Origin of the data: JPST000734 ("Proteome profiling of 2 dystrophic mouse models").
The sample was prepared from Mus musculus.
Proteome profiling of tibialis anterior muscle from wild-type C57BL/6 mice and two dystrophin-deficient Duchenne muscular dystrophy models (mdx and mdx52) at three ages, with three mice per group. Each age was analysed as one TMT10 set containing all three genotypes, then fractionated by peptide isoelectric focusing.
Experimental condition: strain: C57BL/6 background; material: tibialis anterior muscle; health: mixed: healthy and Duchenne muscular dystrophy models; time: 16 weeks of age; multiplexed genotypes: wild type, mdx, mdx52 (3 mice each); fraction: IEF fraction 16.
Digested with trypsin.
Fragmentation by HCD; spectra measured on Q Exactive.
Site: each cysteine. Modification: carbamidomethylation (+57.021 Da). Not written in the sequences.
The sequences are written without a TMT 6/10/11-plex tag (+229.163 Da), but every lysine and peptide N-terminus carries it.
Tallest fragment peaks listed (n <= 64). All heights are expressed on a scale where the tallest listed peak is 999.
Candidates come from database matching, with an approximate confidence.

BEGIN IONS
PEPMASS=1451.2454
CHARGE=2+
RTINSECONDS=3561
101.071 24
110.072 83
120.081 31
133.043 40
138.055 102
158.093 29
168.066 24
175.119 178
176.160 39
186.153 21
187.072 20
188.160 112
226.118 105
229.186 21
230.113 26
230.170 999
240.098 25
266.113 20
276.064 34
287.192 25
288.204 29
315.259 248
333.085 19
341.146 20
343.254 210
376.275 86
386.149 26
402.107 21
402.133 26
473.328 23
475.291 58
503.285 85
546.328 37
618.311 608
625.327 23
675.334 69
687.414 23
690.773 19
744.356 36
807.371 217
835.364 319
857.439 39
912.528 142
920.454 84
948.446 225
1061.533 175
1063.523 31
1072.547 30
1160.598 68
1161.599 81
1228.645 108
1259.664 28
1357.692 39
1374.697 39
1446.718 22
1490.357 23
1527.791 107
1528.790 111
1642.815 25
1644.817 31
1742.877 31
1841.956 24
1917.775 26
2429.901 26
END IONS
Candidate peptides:
#1 ICDGCIIVVDAVEGVCPQTQAVLR [0.99]
Modified residues: only the fixed ones
Mass error: +0.0 ppm
Cleavages seen: 17 of 23
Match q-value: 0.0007
Protein: Elongation factor-like GTPase 1 (Efl1, Q8C0D5)
Observed mass: 2900.476 Da
Order taken from the database: A11-V12, G14-V15, P17-Q18, T19-V22
Ion assignments: 101.07 -> Imm-Q; 133.04 -> Imm-C(cam); 158.09 -> y1-NH3; 175.12 -> y1; 187.07 -> internal DA; 226.12 -> internal PQ; 230.11 -> internal QT; 230.17 -> tag ion; 276.06 -> internal CD; 288.20 -> y2; 315.26 -> a1; 333.09 -> internal CDG; 343.25 -> b1; 386.15 -> internal CPQ; 475.29 -> a2; 503.29 -> b2; 618.31 -> b3; 625.33 -> internal PQTQAV; 675.33 -> b4; 687.41 -> y6; 807.37 -> a5; 835.36 -> b5; 912.53 -> y8; 920.45 -> a6; 948.45 -> b6; 1061.53 -> b7; 1072.55 -> y9; 1160.60 -> b8; 1161.60 -> b8 isotope; 1228.65 -> y11; 1259.66 -> b9; 1357.69 -> y12; 1374.70 -> b10; 1527.79 -> y14; 1528.79 -> y14 isotope; 1642.82 -> y15